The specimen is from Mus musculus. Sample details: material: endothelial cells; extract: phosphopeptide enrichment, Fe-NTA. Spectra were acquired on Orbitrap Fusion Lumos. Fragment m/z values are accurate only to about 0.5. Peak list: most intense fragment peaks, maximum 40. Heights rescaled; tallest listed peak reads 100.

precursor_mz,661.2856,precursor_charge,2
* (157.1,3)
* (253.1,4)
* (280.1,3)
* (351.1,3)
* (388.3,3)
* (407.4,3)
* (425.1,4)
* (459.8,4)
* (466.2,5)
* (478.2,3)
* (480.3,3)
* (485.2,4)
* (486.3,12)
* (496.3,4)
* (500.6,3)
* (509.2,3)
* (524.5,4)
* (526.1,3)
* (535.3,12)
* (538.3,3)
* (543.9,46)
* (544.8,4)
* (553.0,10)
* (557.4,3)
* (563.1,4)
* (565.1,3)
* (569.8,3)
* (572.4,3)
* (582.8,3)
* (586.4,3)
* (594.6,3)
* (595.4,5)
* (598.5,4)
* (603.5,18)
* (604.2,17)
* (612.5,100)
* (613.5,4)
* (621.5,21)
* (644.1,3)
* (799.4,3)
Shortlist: unknown